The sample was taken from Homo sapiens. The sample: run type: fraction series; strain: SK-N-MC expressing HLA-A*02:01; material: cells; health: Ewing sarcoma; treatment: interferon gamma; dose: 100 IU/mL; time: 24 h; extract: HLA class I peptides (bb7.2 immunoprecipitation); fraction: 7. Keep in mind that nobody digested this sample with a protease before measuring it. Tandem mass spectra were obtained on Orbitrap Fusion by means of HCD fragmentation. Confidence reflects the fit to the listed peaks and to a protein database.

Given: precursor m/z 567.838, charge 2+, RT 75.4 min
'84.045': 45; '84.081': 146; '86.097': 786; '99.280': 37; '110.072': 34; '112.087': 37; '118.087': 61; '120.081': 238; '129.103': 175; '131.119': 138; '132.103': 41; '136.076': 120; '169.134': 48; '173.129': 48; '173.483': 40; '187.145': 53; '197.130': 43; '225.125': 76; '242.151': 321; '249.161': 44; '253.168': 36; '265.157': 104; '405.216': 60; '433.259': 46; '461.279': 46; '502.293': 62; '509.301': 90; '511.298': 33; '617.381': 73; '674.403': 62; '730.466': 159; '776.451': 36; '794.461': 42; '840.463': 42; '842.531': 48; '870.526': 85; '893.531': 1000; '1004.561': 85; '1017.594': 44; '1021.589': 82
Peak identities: 118.087 [y1 +V], 265.157 [y2 +F], 461.279 [y4 +PV], 617.381 [y5 +R], 730.466 [y6 +I], 893.531 [y7 +Y], 1021.589 [y8 +Q], 511.298 [y8++], 242.151 [b2 +IQ], 405.216 [b3 +Y], 674.403 [b5 +IR], 870.526 [b7 +PV], 1017.594 [b8 +F], 509.301 [b8++], 1004.561 [y8-NH3], 225.125 [b2-NH3], 842.531 [a7], 169.134 [int. PV-CO], 197.130 [int. PV], 433.259 [int. YIR], 84.045 [immonium Q-NH3], 86.097 [immonium L/I], 112.087 [immonium R-NH3], 120.081 [immonium F], 136.076 [immonium Y]
Leading candidate: IQYIRPVFV
P(correct): 99%
Could also be: none
Chemical formula: C56H87N13O12; Theoretical neutral mass: 1133.6597 Da; Explained intensity: 80%; Cleavages seen: 7 of 8; Protein: Lysophosphatidylcholine acyltransferase 1 (LPCAT1, Q8NF37); Precursor neutral mass: 1133.661 Da; Order taken from the database: P6-V7